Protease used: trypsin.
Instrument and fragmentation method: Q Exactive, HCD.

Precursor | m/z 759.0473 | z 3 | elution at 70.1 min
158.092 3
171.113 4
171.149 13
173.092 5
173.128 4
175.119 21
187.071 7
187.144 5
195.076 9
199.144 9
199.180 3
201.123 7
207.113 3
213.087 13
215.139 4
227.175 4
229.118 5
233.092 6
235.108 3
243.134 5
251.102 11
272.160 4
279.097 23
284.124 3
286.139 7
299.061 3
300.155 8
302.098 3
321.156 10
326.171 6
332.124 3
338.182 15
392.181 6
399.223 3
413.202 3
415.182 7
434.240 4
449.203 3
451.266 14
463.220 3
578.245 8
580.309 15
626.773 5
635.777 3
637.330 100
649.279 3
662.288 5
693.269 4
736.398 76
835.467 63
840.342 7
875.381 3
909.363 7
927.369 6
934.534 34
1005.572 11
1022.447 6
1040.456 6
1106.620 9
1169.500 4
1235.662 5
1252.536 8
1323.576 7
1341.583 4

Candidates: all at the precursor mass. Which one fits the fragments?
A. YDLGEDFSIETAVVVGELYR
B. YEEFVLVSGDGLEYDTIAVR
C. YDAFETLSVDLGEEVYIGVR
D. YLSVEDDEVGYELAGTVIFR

Option A, YDLGEDFSIETAVVVGELYR. b and y ion matches: 21 for A, 1 for B, 3 for C and 2 for D.

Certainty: almost certain
Peak assignments: y1-NH3 158.092 | int LG 171.113 | int VV-CO 171.149 | int TA 173.092 | int SI-CO 173.128 | y1 175.119 | int GE 187.071 | int VV 199.144 | int SI 201.123 | int FS-CO 207.113 | int IE-CO 215.139 | int DL 229.118 | int FS 235.108 | int IE 243.134 | a2 251.102 | int TAV 272.160 | b2 279.097 | int DLG 286.139 | int LGE 300.155 | int GED 302.098 | y2-NH3 321.156 | y2 338.182 | b3 392.181 | int VGEL 399.223 | int DLGE 415.182 | y3-NH3 434.240 | b4 449.203 | y3 451.266 | int DFSI 463.220 | b5 578.245 | y4 580.309 | y5 637.330 | b6 693.269 | y6 736.398 | y7 835.467 | b7 840.342 | b8-H2O 909.363 | b8 927.369 | y8 934.534 | y9 1005.572 | b9-H2O 1022.447 | b9 1040.456 | y10 1106.620 | b10 1169.500 | y11 1235.662 | b11-H2O 1252.536 | b12-H2O 1323.576 | b12 1341.583